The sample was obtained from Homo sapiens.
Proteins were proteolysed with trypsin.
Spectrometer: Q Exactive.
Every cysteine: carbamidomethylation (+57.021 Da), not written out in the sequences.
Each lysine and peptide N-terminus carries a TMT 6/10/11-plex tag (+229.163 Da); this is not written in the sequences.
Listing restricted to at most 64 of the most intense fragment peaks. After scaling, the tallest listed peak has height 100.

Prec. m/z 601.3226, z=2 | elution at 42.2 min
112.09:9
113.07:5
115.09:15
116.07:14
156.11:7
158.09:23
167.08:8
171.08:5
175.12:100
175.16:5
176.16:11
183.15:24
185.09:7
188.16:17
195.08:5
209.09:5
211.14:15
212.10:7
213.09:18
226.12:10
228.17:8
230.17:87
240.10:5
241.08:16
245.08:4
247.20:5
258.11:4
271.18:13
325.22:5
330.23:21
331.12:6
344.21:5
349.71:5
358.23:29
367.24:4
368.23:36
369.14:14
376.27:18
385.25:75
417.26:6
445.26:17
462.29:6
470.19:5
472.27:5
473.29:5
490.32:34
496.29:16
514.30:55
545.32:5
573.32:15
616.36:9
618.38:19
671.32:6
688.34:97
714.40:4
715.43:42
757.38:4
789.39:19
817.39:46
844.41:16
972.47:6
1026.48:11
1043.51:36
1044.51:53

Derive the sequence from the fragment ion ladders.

The 2+ precursor ion, m/z 601.3226, has neutral mass 1200.631 Da.

y series (read from the C-terminus; start 19.018, water plus a proton):
y1 175.12: +156.10 = R
y3 385.25: +210.13 = a gap, perhaps L/I + P
y4 514.30: +129.05 = E
y6 757.38: +243.08 = a gap, perhaps D + Q, or E + N
y7 844.41: +87.03 = S
Step from the last y ion to MH+: 357.23 = Q with the terminal +229.16

The b ions, taken from the N-terminus, build up from a proton (1.007):
b1 358.23: +357.22 = Q with the terminal +229.16
b2 445.26: +87.03 = S
b3 573.32: +128.06 = Q
b4 688.34: +115.02 = D
b5 817.39: +129.05 = E
From the last b ion to the whole peptide (MH+ - H2O): 366.24 = a gap, left open

Result: QSQDE(210.13 Da)R, incomplete where a mass is shown.

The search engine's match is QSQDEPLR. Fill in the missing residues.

PL accounts for the 210.13 gap (calc. 210.137).
Whole peptide: calculated 1200.630 Da, measured 1200.631.

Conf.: high
Identified fragments: immonium R-NH3 = 112.09; y1-NH3 = 158.09; y1 = 175.12; int(PL-CO) = 183.15; int(PL) = 211.14; whole tag = 230.17; int(DE) = 245.08; y2-NH3 = 271.18; a1 = 330.23; int(SQD) = 331.12; b1 = 358.23; y3-H2O = 367.24; y3-NH3 = 368.23; y3 = 385.25; a2 = 417.26; b2 = 445.26; int(QDEP) = 470.19; y4-H2O = 496.29; y4 = 514.30; a3 = 545.32; b3 = 573.32; b4-NH3 = 671.32; b4 = 688.34; y6 = 757.38; a5 = 789.39; b5 = 817.39; y7 = 844.41